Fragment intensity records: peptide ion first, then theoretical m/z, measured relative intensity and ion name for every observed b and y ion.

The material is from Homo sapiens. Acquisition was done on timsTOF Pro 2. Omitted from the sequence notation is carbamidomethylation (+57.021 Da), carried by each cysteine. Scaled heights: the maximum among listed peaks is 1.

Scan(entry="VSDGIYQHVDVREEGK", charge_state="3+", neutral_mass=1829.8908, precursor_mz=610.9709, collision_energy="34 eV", mz_array=[534.775,680.336,717.389,822.902,832.416,866.418,900.421,931.484,1068.543,1114.516,1196.602], intensity_array=[0.656,0.570,0.531,0.555,0.195,1.000,0.367,0.352,0.531,0.484,0.273], ann=["y9(2+)","y11(2+)","y6","y14(2+)","y7","y15(2+)","b8","y8","y9","b10","y10"])

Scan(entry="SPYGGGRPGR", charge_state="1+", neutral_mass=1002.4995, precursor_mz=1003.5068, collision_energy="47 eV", mz_array=[462.198,485.294,542.316,819.422,829.395], intensity_array=[0.709,0.734,0.797,0.747,1.000], ann=["b5","y4","y5","y8","b9"])

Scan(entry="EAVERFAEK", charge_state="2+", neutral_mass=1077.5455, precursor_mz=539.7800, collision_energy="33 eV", mz_array=[201.087,585.299,650.362,779.405,949.510], intensity_array=[1.000,0.724,0.095,0.578,0.569], ann=["b2","b5","y5","y6","y8"])

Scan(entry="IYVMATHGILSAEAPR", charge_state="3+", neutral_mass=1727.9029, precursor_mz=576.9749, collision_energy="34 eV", mz_array=[277.155,343.209,472.251,525.788,543.289,576.312,611.831,630.321,677.351,726.885,729.377,743.405,808.417,856.489,873.429,913.510,986.513,1050.569,1151.617,1222.654], intensity_array=[1.000,0.904,0.713,0.936,0.404,0.691,0.894,0.691,0.873,0.553,0.809,0.553,0.542,0.553,0.362,0.766,0.500,0.766,0.649,0.755], ann=["b2","y3","y4","y10(2+)","y5","y11(2+)","y12(2+)","y6","y13(2+)","y14(2+)","b14(2+)","y7","y15(2+)","y8","b8","y9","b9","y10","y11","y12"])

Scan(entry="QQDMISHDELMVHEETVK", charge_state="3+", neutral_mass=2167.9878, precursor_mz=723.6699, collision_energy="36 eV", mz_array=[257.124,371.690,476.271,543.287,599.264,605.314,607.808,733.851,742.373,777.367,833.909,840.367,841.441,899.429,955.394,956.943,972.482,1085.566,1329.635,1466.694], intensity_array=[0.907,0.784,0.258,0.876,0.814,0.825,0.495,0.649,0.433,0.876,1.000,0.680,0.340,0.320,0.536,0.928,0.289,0.557,0.619,0.412], ann=["b2","y6(2+)","y4","y9(2+)","b10(2+)","y5","y10(2+)","y12(2+)","y6","y13(2+)","y14(2+)","b7","y7","y15(2+)","b8","y16(2+)","y8","y9","y11","y12"])

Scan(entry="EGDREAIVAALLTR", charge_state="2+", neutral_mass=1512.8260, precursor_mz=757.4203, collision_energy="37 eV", mz_array=[573.372,644.409,743.477,771.363,927.599,941.469,1012.506], intensity_array=[0.682,1.000,0.182,0.864,0.849,0.682,0.545], ann=["y5","y6","y7","b7","y9","b9","b10"])

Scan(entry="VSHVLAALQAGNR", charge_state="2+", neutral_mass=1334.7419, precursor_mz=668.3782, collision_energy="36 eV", mz_array=[324.167,346.183,417.220,423.235,536.319,545.279,607.356,658.363,678.393,729.400,791.477,800.437,913.521,919.536,990.573,1012.590,1149.649], intensity_array=[1.000,0.399,0.483,0.414,0.660,0.512,0.301,0.419,0.108,0.596,0.404,0.522,0.852,0.340,0.118,0.877,0.044], ann=["b3","y3","y4","b4","b5","y5","b6","y6","b7","y7","b8","y8","y9","b9","b10","y10","y11"])